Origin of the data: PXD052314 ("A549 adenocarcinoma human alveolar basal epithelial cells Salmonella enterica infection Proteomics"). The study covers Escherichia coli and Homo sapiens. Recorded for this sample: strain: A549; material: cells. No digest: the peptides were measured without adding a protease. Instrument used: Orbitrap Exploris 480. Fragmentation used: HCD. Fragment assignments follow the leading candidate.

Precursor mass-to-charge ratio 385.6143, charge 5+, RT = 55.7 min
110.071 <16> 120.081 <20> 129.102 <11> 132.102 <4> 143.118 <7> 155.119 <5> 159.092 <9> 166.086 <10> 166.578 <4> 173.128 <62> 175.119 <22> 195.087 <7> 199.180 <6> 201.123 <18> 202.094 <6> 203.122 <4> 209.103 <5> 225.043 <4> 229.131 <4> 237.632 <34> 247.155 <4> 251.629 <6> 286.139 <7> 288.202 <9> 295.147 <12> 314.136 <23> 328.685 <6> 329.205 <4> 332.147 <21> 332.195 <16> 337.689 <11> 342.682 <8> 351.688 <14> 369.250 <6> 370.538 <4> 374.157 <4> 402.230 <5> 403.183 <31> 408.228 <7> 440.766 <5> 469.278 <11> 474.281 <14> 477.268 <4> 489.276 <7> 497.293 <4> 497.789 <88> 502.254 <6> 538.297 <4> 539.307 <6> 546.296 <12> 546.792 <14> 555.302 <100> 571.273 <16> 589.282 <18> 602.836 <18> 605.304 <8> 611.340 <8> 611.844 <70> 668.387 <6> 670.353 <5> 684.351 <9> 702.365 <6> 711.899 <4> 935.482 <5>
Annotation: 175.119 (y1); 288.202 (y2); 474.281 (y3); 611.340 (y4); 440.766 (y6(2+)); 469.278 (y7(2+)); 497.789 (y8(2+)); 332.195 (y8(3+)); 555.302 (y9(2+)); 370.538 (y9(3+)); 611.844 (y10(2+)); 668.387 (y11(2+)); 711.899 (y12(2+)); 195.087 (b2); 332.147 (b3); 166.578 (b3(2+)); 403.183 (b4); 202.094 (b4(2+)); 502.254 (b5); 251.629 (b5(2+)); 589.282 (b6); 295.147 (b6(2+)); 702.365 (b7); 351.688 (b7(2+)); 408.228 (b8(2+)); 229.131 (y3-17(2+)); 489.276 (y8-17(2+)); 546.792 (y9-17(2+)); 602.836 (y10-18(2+)); 314.136 (b3-18); 571.273 (b6-18); 286.139 (b6-18(2+)); 684.351 (b7-18); 342.682 (b7-18(2+)); 173.128 (int SL-28); 201.123 (int SL); 209.103 (int HA); 110.071 (imm H); 159.092 (imm W)
Matches:
- GHHAVSLLDGGLRHWLR: 99%
Modified residues: none
Chemical formula: C86H134N30O21
Calculated mass: 1923.0340 Da
Precursor mass error: +0.6 ppm
Bonds covered: 14 of 16
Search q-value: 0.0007
From protein: 3-mercaptopyruvate sulfurtransferase (MPST, P25325)
Position in protein: 121-137
Protein's organism: Homo sapiens
Order not fixed by the main ion series: G1-H2, L12-R13